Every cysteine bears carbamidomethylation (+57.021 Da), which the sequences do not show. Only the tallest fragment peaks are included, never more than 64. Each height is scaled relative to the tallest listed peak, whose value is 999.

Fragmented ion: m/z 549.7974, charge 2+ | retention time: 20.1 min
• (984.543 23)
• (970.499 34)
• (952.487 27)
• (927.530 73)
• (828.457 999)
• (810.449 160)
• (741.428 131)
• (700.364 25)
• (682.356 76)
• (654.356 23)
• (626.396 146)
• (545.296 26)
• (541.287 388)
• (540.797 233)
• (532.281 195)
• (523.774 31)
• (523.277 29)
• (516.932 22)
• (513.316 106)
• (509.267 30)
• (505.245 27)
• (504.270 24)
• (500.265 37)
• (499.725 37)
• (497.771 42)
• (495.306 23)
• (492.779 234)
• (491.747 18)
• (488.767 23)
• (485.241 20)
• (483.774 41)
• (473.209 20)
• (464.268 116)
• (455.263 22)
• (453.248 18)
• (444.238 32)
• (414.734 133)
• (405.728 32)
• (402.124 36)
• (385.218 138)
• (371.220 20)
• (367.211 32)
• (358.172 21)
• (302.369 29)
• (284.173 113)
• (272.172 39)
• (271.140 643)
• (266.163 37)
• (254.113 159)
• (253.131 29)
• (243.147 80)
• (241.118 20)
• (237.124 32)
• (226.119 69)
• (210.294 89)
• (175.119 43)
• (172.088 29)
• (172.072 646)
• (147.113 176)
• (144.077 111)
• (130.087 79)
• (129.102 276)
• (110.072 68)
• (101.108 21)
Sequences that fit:
#1 NGVSDIKTHK (99%)
Modifications: none
Molecular formula: C46H79N15O16
Calculated monoisotopic mass: 1097.5829 Da
Intensity explained: 82%
Cleavages seen: 9 of 9
Protein: cAMP-dependent protein kinase catalytic subunit beta (PRKACB, P22694)
Protein positions: 287-296
Measured neutral mass: 1097.580 Da
Residues whose order the peaks leave open: none
Ion assignments:
| m/z | ion |
|---|---|
| 147.113 | y1 |
| 284.173 | y2 |
| 385.218 | y3 |
| 513.316 | y4 |
| 626.396 | y5 |
| 741.428 | y6 |
| 371.220 | y6(2+) |
| 828.457 | y7 |
| 414.734 | y7(2+) |
| 927.530 | y8 |
| 464.268 | y8(2+) |
| 984.543 | y9 |
| 492.779 | y9(2+) |
| 172.072 | b2 |
| 271.140 | b3 |
| 358.172 | b4 |
| 952.487 | b9 |
| 129.102 | y1-H2O |
| 130.087 | y1-NH3 |
| 266.163 | y2-H2O |
| 367.211 | y3-H2O |
| 495.306 | y4-H2O |
| 810.449 | y7-H2O |
| 405.728 | y7-H2O(2+) |
| 455.263 | y8-H2O(2+) |
| 483.774 | y9-H2O(2+) |
| 253.131 | b3-H2O |
| 254.113 | b3-NH3 |
| 144.077 | a2 |
| 243.147 | a3 |
| 540.797 | parent-H2O(2+) |
| 541.287 | parent-NH3(2+) |
| 101.108 | Imm-K |
| 110.072 | Imm-H |

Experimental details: The sample is from Homo sapiens. Conditions of this sample: material: cultured breast cancer cells. Proteins were proteolysed with trypsin. Fragmentation was done with HCD.